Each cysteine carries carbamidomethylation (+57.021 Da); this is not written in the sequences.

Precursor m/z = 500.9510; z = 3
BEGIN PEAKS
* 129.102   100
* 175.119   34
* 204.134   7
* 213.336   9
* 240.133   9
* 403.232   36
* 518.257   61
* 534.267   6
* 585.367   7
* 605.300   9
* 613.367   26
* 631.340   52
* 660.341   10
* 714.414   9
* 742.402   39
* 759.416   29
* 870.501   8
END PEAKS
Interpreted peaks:
| m/z | ion |
|---|---|
| 175.12 | y(1) |
| 403.23 | y(3) |
| 518.26 | y(4) |
| 631.34 | y(5) |
| 613.37 | b(5) |
| 742.40 | b(6) |
| 870.50 | b(7) |
| 714.41 | a(6) |
Candidate: LRETIEKLDVER [near certain]
Molecular formula: C64H113N19O22
Calculated mass: 1499.8308 Da
Error: +0.3 ppm
Explained intensity: 59%
Backbone bonds with an ion: 6 of 11
Precursor neutral mass: 1499.831 Da

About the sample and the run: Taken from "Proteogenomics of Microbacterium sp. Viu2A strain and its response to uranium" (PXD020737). organism=Microbacterium sp. Protease used: trypsin. The instrument used was Q Exactive HF.